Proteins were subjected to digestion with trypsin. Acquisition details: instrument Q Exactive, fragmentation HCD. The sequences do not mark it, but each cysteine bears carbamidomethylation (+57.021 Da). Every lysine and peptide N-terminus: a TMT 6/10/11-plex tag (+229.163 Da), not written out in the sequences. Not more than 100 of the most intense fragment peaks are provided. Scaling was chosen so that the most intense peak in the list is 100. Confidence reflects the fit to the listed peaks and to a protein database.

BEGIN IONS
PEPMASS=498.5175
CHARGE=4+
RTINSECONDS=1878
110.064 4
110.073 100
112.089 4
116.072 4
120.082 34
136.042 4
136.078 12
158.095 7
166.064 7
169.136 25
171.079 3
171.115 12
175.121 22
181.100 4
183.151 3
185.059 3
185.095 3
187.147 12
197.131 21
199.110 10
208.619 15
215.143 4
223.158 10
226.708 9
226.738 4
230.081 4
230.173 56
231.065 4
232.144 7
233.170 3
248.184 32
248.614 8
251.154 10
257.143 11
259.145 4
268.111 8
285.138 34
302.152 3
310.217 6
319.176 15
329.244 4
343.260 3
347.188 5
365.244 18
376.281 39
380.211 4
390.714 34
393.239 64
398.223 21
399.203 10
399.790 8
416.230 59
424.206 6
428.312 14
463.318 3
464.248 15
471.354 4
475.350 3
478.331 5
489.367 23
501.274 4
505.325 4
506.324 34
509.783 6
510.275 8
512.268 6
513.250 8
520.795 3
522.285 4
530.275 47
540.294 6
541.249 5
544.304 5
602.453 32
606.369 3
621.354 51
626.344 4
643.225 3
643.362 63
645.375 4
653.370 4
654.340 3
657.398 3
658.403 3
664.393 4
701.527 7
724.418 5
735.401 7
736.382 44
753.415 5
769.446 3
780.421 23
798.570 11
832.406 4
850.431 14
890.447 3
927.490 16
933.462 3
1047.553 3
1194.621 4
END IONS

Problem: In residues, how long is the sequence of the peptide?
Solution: 15 residues.

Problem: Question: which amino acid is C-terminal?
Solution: Residue: arginine (R).

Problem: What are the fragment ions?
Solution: 175.121 is y1+, 232.144 is y2+, 319.176 is y3+, 416.230 is y4+, 208.619 is y4++, 530.275 is y5+, 643.362 is y6+, 780.421 is y7+, 390.714 is y7++, 927.490 is y8+, 464.248 is y8++, 520.795 is y9++, 393.239 is b1+, 506.324 is b2+, 621.354 is b3+, 736.382 is b4+, 850.431 is b5+, 158.095 is y1-NH3+, 302.152 is y3-NH3+, 398.223 is y4-H2O+, 399.203 is y4-NH3+, 512.268 is y5-H2O+, 513.250 is y5-NH3+, 933.462 is b6-H2O+, 365.244 is a1+, 478.331 is a2+, 185.095 is internal PS, 187.147 is internal TI-CO, 197.131 is internal TI-H2O, 215.143 is internal TI, 223.158 is internal HL-CO, 230.081 is internal DN, 231.065 is internal DD, 251.154 is internal HL, 257.143 is internal FH-CO, 285.138 is internal FH, 110.073 is imm H, 112.089 is imm R-NH3, 120.082 is imm F, 136.078 is imm Y, 230.173 is cleaved tag

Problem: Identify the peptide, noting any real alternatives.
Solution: {"YLDDNTIFHLNPSGR": 0.99}